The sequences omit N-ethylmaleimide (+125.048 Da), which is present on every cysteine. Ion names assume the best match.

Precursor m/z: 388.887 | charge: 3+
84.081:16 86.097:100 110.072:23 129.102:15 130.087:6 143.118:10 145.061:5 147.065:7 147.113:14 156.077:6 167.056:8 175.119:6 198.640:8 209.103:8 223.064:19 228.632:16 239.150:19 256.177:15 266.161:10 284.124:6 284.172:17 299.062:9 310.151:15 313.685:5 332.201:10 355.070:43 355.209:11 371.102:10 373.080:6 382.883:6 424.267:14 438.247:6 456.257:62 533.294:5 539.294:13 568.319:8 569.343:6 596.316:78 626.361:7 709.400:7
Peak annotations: 147.113 y_1 +K, 284.172 y_2 +H, 355.209 y_3 +A, 456.257 y_4 +T, 228.632 y_4^2, 569.343 y_5 +I, 626.361 y_6 +G, 313.685 y_6^2, 533.294 y_10^2, 256.177 b_2 +VR, 424.267 b_4 +PA, 539.294 b_5 +N(deam), 596.316 b_6 +G, 709.400 b_7 +I, 129.102 y_1-18, 130.087 y_1-17, 266.161 y_2-18, 438.247 y_4-18, 239.150 b_2-17, 568.319 a_6, 382.883 precursor-18^3, 209.103 internal-AH, 284.124 internal-PAN(deam), 310.151 internal-TAH, 84.081 immonium K-17, 86.097 immonium L/I, 110.072 immonium H
Ranked matches:
1. VRPAN(deam)GITAHK: very strong
Mods: deamidation on N5 | Formula: C50H85N17O15 | Theoretical neutral mass: 1163.6411 Da | Explained intensity: 77% | Bond coverage: 9 of 10 | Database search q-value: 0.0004 | Neutral mass: 1163.639 Da

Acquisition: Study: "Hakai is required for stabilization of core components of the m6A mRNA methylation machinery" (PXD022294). The material is from Drosophila melanogaster. Conditions of this sample: strain: S2R+; material: cells; genotype: control knockdown (lacZ dsRNA). Enzyme used for proteolysis: trypsin. Spectra from Q Exactive Plus, fragmentation method HCD.